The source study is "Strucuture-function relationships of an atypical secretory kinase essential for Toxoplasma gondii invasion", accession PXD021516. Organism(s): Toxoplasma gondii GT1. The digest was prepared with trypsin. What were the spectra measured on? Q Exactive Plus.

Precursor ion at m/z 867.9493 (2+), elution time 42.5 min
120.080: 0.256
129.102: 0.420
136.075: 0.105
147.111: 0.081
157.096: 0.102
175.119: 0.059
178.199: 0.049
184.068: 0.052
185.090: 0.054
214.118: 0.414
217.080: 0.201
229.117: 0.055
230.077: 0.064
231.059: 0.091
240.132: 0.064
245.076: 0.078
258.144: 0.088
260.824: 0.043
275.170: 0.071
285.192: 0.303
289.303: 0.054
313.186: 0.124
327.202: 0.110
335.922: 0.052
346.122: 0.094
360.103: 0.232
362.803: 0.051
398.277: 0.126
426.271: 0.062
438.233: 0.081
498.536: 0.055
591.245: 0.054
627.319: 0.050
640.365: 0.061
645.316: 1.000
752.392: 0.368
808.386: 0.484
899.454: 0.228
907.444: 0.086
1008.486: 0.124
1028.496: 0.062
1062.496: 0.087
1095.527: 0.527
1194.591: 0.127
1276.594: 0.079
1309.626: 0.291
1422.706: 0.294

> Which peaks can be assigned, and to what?
147.111 (y1) | 645.316 (y6) | 808.386 (y7) | 907.444 (y8) | 1008.486 (y9) | 1095.527 (y10) | 1194.591 (y11) | 1309.626 (y12) | 1422.706 (y13) | 157.096 (b2) | 214.118 (b3) | 313.186 (b4) | 426.271 (b5) | 640.365 (b7) | 627.319 (y6-H2O) | 752.392 (y14-H2O(2+)) | 129.102 (a2) | 285.192 (a4) | 398.277 (a5) | 217.080 (int(SE)) | 229.117 (int(LD)) | 136.075 (imm Y)

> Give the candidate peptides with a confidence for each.
GVGVLDVSTVYPNSEAK (very high, 99%)

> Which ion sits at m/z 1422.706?
The identity of the m/z 1422.706 peak is y13: the last 13 residues (LDVSTVYPNSEAK), charge 1+.

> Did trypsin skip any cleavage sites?
No missed cleavages.

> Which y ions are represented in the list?
y1, y6, y7, y8, y9, y10, y11, y12 and y13.

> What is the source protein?
Uncharacterized protein (TGGT1_217680, S7V1J5), residues 532 to 548.